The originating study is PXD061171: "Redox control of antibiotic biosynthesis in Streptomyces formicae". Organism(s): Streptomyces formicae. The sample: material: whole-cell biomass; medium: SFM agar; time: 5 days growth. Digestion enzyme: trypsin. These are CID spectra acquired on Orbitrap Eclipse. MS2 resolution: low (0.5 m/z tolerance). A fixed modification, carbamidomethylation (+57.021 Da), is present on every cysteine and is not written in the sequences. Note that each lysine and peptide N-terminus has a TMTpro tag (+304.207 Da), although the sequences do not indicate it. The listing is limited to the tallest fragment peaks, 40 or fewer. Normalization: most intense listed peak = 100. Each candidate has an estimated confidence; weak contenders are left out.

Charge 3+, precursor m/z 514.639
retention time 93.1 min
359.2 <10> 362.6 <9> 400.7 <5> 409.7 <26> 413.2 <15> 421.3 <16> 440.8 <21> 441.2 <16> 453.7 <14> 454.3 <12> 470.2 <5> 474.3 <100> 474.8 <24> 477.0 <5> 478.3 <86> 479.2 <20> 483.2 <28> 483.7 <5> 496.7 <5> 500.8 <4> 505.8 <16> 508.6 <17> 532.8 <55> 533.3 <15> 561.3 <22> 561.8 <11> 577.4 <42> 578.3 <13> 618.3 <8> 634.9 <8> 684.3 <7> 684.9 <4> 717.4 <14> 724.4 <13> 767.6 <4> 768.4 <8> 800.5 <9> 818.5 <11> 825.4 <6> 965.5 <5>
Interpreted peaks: 421.3 is y3 | 478.3 is y4 | 577.4 is y5 | 724.4 is y6 | 362.6 is y6²⁺ | 825.4 is y7 | 413.2 is y7²⁺ | 618.3 is b3 | 717.4 is b4 | 359.2 is b4²⁺ | 818.5 is b5 | 409.7 is b5²⁺ | 965.5 is b6 | 483.2 is b6²⁺ | 532.8 is b7²⁺ | 634.9 is b9²⁺ | 684.3 is b10²⁺ | 800.5 is b5-H2O | 400.7 is b5-H2O²⁺ | 474.3 is b6-H2O²⁺ | 479.2 is y4 M+1 | 578.3 is y5 M+1
Rank 1: VVDVTFVGFVR 99%
Mods: only the fixed ones; Molecular formula: C67[13C]7H117N15[15N]2O18; Matched intensity: 71%; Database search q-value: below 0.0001; Protein match: Short-chain dehydrogenase/reductase SDR (KY5_0701, A0A291Q1X7); Species: Streptomyces formicae; Observed mass: 1540.895 Da